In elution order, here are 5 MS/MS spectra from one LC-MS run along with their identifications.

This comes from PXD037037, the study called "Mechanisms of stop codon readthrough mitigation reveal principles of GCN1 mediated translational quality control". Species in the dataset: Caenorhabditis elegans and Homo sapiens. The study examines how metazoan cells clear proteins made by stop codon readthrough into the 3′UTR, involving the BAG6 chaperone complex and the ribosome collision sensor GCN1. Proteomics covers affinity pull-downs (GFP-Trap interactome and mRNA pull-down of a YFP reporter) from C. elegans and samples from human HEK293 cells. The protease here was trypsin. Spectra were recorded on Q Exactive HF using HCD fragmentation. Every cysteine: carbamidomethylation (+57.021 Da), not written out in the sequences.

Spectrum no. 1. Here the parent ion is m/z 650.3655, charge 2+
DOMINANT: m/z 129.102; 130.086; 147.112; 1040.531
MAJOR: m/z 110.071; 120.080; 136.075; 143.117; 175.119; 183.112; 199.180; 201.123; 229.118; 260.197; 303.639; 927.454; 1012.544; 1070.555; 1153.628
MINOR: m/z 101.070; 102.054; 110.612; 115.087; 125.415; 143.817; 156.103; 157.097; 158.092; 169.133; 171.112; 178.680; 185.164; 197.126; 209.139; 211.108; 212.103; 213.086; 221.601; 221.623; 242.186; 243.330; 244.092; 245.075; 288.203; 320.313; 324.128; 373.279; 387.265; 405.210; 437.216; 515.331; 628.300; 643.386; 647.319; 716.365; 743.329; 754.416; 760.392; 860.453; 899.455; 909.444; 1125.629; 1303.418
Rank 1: ENLDRDIALLK [fairly confident, 90%]
Formula: C56H98N16O19; Matched intensity: 47%; Backbone bonds with an ion: 6 of 10; Protein: Prothrombin (F2, P00735)
Peak annotations:
102.054,a1
129.102,y1-H2O
130.086,y1-NH3
147.112,y1
242.186,y2-H2O
244.092,b2
260.197,y2
373.279,y3
628.300,b5
743.329,b6
899.455,a8
909.444,b8-H2O
927.454,b8
1012.544,a9
1040.531,b9
1125.629,a10
1153.628,b10

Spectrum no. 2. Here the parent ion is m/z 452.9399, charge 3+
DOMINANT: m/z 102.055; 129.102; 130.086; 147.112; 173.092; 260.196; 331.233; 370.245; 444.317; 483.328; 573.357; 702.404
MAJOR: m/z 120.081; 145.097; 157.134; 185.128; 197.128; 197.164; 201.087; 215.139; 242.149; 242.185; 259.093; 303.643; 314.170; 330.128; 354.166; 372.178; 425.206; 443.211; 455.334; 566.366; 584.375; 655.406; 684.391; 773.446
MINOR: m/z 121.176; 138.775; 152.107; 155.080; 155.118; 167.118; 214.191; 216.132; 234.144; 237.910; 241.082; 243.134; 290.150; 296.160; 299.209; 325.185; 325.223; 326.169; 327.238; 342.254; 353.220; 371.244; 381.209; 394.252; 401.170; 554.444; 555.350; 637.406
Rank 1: KLGALTAEEIALK [confident, 99%]
Formula: C61H109N15O19; Matched intensity: 83%; Backbone bonds with an ion: 11 of 12; Protein: KRR1 small subunit processome component homolog (KRR1, Q13601)
Peak annotations:
102.055,imm E
129.102,y1-H2O
130.086,y1-NH3
145.097,internal TA-CO
147.112,y1
155.080,internal TA-H2O
157.134,internal AL-CO
173.092,internal TA
185.128,internal AL
197.128,internal LT-H2O
201.087,internal AE
214.191,a2
215.139,internal LT
241.082,internal EE-H2O
242.149,internal LGA
242.185,b2
243.134,internal EI
259.093,internal EE
260.196,y2
296.160,internal EIA-H2O
299.209,b3
314.170,internal EIA
330.128,internal AEE
331.233,y3
353.220,b4-NH3
354.166,internal EEI-H2O
370.245,b4
372.178,internal EEI
443.211,internal AEEI
444.317,y4
455.334,a5
483.328,b5
555.350,y5-H2O
566.366,b6-H2O
573.357,y5
584.375,b6
637.406,b7-H2O
655.406,b7
684.391,y6-H2O
702.404,y6
773.446,y7

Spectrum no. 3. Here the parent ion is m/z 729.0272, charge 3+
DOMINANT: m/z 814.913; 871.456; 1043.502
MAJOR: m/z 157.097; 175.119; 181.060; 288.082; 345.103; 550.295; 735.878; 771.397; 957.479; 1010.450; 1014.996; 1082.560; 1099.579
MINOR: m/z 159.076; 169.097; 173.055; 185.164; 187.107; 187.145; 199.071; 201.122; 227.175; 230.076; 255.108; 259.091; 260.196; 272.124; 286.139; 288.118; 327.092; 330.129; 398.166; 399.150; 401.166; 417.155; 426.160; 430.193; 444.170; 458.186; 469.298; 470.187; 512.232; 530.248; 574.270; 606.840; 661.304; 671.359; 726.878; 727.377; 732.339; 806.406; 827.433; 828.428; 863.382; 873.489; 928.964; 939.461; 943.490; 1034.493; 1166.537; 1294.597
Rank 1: VGDGDLSAEEIPENEVSLRR [confident, 99%]
Formula: C90H149N27O36; Matched intensity: 74%; Backbone bonds with an ion: 13 of 19; Protein: Ribosomal RNA processing protein 1 homolog B (RRP1B, Q14684)
Peak annotations:
157.097,b2
159.076,internal SA
169.097,internal VS-H2O
173.055,internal GD
175.119,y1
187.107,internal VS
201.122,internal LS
230.076,internal GDG
259.091,internal EE
272.124,b3
286.139,internal GDL
288.082,internal DGD
288.118,internal SAE
330.129,internal AEE
345.103,internal GDGD
401.166,internal DGDL
426.160,b5-H2O
430.193,internal NEVS
444.170,b5
470.187,internal PENE
550.295,y9++
606.840,y10++
671.359,y11++
726.878,y12-H2O++
727.377,y12-H2O++ 13C
735.878,y12++
771.397,y13++
806.406,y14-NH3++
814.913,y14++
871.456,y15++
873.489,y7
928.964,y16++
957.479,y17++
1014.996,y18++
1034.493,y19-H2O++
1043.502,y19++
1082.560,y9-NH3
1099.579,y9

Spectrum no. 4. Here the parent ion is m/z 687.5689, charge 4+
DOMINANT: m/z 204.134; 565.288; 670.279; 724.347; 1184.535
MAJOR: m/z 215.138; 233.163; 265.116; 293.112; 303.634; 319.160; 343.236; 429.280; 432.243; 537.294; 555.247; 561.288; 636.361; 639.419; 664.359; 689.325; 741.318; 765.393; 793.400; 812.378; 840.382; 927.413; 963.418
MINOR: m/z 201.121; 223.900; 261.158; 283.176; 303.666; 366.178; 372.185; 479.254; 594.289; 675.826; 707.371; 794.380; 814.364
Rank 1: RGFGFVEFEDPRDADDAVYELDGK [fairly confident, 90%]
Formula: C122H175N31O42; Matched intensity: 61%; Backbone bonds with an ion: 11 of 23; Protein: Serine/arginine-rich splicing factor 5 (SRSF5, Q13243)
Peak annotations:
204.134,y2
265.116,internal YE-CO
293.112,internal YE
319.160,y3
432.243,y4
537.294,a5
555.247,internal PRDAD
561.288,y5
565.288,b5
636.361,a6
664.359,b6
670.279,internal PRDADD
724.347,y6
793.400,b7
812.378,b14++
927.413,b16++
1184.535,b10

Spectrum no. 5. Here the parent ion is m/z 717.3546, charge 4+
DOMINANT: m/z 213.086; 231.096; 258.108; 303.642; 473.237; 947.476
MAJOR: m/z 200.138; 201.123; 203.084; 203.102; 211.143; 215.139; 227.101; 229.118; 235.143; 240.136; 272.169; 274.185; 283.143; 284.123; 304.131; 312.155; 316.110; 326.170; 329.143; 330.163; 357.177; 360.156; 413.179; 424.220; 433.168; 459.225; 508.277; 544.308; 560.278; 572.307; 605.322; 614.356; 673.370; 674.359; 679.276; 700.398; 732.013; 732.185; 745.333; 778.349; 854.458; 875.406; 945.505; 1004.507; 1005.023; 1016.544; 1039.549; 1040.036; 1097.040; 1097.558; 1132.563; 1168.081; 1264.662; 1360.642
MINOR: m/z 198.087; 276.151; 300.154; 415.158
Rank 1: MATEVAADALGEEWKGYVVRISGGNDK [fairly confident, 90%]
Formula: C124H196N34O42S; Matched intensity: 30%; Backbone bonds with an ion: 11 of 26; Protein: Small ribosomal subunit protein eS6 (RPS6, P62753)
Peak annotations:
203.084,b2
258.108,internal AAD
300.154,internal EVA
304.131,b3
312.155,internal TEV-H2O
316.110,internal GEE
329.143,internal AADA
330.163,internal TEV
357.177,internal VAAD
415.158,b4-H2O
433.168,b4
945.505,y9
947.476,y17++
1039.549,y19++
1097.040,y20++
1132.563,y21++
1168.081,y22++
1264.662,y12
1360.642,b26++